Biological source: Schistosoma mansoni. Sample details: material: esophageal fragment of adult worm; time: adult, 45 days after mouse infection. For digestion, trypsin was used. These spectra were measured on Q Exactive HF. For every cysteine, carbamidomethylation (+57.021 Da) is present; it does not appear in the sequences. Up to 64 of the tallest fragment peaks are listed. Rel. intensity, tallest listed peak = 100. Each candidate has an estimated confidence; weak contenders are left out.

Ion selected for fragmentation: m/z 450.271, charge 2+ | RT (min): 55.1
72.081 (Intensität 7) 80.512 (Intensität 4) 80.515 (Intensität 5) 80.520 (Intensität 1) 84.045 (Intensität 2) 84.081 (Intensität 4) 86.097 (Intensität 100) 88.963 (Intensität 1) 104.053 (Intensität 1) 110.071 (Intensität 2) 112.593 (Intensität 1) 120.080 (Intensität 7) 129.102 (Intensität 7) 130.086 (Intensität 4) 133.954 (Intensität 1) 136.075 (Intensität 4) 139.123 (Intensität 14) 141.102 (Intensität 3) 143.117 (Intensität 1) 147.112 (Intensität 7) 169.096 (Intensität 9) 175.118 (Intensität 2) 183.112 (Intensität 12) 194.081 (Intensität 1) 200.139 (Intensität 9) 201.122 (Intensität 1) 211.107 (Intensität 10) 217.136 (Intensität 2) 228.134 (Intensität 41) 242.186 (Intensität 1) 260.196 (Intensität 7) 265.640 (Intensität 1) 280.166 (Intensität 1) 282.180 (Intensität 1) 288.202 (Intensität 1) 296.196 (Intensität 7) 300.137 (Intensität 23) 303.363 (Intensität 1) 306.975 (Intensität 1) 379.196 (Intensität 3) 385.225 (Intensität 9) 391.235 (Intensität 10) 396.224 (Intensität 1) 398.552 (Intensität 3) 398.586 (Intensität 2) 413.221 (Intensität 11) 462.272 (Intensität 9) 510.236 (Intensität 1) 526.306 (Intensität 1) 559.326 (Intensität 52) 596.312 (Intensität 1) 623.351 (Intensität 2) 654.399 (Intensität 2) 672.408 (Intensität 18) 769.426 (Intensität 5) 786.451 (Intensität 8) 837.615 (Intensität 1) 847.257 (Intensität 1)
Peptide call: LNLPAMLK - 99%
Modifications: none
Formula: C41H74N10O10S
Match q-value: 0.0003
Taxon: Schistosoma mansoni
Residues the ladder does not order: none
Fragment ions:
mz,ion
84.081,imm K-NH3
86.097,imm L/I
104.053,imm M
129.102,y1-H2O
130.086,y1-NH3
141.102,internal PA-CO
147.112,y1
169.096,internal PA
200.139,a2
211.107,b2-NH3
228.134,b2
242.186,y2-H2O
260.196,y2
280.166,y5++
282.180,internal LPA
300.137,internal PAM
391.235,y3
396.224,internal NLPA
413.221,internal LPAM
462.272,y4
559.326,y5
672.408,y6
769.426,y7-NH3
786.451,y7